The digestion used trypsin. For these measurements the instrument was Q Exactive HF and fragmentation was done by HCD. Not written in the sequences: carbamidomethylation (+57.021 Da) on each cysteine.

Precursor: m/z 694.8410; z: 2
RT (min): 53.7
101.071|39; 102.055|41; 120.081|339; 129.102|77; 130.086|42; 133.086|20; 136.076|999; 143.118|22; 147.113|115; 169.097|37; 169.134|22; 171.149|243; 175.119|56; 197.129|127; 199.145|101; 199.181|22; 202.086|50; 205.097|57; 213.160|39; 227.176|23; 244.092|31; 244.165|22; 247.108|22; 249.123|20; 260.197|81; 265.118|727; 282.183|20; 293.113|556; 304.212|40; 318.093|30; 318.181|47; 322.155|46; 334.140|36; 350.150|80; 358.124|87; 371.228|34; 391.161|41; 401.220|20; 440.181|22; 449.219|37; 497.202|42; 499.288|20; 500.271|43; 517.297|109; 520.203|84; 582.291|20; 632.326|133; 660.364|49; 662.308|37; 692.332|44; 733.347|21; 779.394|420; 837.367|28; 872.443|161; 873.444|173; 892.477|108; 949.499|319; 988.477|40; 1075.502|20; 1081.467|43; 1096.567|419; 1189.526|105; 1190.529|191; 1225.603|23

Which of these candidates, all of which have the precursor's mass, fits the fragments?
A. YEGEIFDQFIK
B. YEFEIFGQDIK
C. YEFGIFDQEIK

Candidate C. Matches among the b and y ions: 5 for A, 7 for B and 12 for C.

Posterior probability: 99%
Peak assignments: 101.071 [immonium Q]; 102.055 [immonium E]; 120.081 [immonium F]; 129.102 [y1-H2O]; 130.086 [y1-NH3]; 136.076 [immonium Y]; 147.113 [y1]; 205.097 [internal-FG]; 244.092 [internal-DQ]; 260.197 [y2]; 265.118 [a2]; 293.113 [b2]; 318.181 [internal-FGI]; 334.140 [internal-EFG]; 371.228 [y3-H2O]; 391.161 [internal-FDQ]; 440.181 [b3]; 497.202 [b4]; 499.288 [y4-H2O]; 500.271 [y4-NH3]; 517.297 [y4]; 520.203 [internal-FDQE]; 632.326 [y5]; 779.394 [y6]; 892.477 [y7]; 949.499 [y8]; 1096.567 [y9]; 1225.603 [y10]